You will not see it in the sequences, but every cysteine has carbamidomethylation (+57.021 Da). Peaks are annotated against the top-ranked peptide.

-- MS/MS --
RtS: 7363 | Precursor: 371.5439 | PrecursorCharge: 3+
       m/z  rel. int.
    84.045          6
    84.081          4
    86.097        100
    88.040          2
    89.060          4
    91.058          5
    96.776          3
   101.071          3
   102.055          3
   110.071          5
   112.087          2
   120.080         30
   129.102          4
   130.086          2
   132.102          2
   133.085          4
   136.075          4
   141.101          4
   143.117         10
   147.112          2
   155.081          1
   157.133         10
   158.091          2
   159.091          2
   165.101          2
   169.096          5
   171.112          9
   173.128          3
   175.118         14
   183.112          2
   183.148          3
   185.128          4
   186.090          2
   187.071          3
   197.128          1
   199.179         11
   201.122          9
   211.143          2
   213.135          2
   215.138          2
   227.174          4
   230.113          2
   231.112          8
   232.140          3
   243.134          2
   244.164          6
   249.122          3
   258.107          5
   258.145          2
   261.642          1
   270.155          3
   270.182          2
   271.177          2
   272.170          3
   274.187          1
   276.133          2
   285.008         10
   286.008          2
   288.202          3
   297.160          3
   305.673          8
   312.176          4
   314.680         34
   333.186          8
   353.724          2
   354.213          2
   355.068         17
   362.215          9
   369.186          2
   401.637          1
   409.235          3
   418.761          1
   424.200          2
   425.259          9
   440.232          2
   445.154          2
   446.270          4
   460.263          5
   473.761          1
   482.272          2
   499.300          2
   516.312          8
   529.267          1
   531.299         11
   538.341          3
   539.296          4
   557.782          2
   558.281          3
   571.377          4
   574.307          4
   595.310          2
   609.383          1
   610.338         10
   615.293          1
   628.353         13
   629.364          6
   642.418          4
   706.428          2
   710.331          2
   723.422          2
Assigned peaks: y(1) +R (175.118), y(2) +I (288.202), y(3) +H (425.259), y(3)^2 (213.135), y(4)^2 +N (270.155), y(5) +A (610.338), y(5)^2 (305.673), y(6) +I (723.422), y(6)^2 (362.215), y(7)^2 +I (418.761), y(1)-NH3 (158.091), y(2)-NH3 (271.177), y(4)-NH3^2 (261.642), y(5)-NH3^2 (297.160), a(1) (102.055), a(2) (249.122), imm. E-H2O (84.045), imm. L/I (86.097), imm. H (110.071), imm. R-NH3 (112.087), imm. F (120.080)
Interpretation: EFIIANHIR
P(correct): 0.99
Close rivals: none found
Modifications: none | Formula: C51H81N15O13 | Precursor error: -3.6 ppm | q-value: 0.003 | Measured neutral mass: 1111.610 Da | Residues whose order the peaks leave open: E1-F2

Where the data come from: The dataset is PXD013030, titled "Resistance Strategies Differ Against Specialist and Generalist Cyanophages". Recorded for this sample: organism: Synechococcus; treatment: cyanophage infection. enzyme=trypsin. These are HCD spectra acquired on Q Exactive.